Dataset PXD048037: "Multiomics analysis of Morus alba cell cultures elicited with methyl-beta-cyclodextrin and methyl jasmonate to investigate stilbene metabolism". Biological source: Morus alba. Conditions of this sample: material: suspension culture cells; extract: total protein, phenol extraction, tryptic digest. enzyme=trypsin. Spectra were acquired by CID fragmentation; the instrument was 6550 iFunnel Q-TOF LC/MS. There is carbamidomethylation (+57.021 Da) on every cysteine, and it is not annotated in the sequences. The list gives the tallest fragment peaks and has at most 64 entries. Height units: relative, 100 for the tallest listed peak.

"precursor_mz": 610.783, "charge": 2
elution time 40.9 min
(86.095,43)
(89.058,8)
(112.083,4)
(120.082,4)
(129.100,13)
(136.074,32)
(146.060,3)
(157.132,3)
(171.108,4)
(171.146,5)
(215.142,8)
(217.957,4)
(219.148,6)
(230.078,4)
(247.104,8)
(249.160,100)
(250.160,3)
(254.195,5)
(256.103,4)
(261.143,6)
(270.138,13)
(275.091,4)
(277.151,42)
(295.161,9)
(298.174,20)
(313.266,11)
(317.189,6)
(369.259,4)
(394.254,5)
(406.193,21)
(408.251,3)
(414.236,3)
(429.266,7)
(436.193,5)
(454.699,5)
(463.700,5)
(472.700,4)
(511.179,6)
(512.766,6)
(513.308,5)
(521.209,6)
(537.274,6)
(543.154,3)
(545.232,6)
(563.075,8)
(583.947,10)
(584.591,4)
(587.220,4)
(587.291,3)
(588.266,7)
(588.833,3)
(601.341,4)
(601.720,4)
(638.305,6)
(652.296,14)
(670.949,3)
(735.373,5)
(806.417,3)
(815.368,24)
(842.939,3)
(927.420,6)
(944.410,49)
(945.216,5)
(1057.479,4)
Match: YIEYDTNFR (prob. 99%)
Calculated monoisotopic mass: 1219.5510 Da | Share of listed intensity explained: 54% | Bond coverage: 5 of 8 | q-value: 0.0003 | Order not shown by the fragments: T6-R9
Peak identities:
| m/z | ion |
|---|---|
| 86.095 | imm L/I |
| 120.082 | imm F |
| 136.074 | imm Y |
| 249.160 | a2 |
| 277.151 | b2 |
| 406.193 | b3 |
| 463.700 | y7-H2O++ |
| 472.700 | y7++ |
| 537.274 | y4 |
| 652.296 | y5 |
| 815.368 | y6 |
| 944.410 | y7 |
| 1057.479 | y8 |